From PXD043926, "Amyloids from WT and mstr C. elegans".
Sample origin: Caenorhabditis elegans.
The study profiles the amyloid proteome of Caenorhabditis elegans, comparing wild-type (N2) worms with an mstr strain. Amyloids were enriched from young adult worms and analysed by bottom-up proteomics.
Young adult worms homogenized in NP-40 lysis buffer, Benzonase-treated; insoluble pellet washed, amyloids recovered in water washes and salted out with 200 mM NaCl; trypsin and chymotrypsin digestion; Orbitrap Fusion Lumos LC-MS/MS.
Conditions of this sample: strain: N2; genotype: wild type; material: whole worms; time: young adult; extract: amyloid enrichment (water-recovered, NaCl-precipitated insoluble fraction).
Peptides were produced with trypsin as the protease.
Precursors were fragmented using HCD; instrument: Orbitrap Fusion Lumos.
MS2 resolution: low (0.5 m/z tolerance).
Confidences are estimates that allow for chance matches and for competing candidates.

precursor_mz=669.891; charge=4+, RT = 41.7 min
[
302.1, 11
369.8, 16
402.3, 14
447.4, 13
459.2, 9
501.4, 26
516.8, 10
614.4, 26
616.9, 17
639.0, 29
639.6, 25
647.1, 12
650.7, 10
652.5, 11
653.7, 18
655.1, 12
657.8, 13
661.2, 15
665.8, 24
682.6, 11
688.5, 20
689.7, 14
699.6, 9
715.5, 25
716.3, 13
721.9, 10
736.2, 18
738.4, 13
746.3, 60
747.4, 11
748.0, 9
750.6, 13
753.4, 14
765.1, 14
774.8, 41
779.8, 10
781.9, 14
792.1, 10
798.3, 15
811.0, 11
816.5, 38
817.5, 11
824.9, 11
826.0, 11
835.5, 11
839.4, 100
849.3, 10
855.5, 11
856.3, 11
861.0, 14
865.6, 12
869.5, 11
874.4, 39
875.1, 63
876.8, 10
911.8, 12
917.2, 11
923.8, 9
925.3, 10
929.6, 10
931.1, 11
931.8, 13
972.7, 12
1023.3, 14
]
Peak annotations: 402.3 y3, 501.4 y4, 614.4 y5, 639.0 b11 2+, 665.8 precursor-H2O 4+, 688.5 b12 2+ or b19 3+, 715.5 y6, 716.3 y6 isotope, 746.3 b13 2+, 774.8 b14 2+, 816.5 y7, 817.5 y7 isotope, 839.4 b15 2+, 874.4 b16 2+, 929.6 y8, 931.1 b17 2+
Shortlist:
1) LRRPLVIIAEDVDGEALTTLVLNR - 99%
Modifications: none; Intensity explained: 43%; Measured neutral mass: 2675.535 Da; Order not shown by the fragments: L1-D11, V12-D13, L22-R24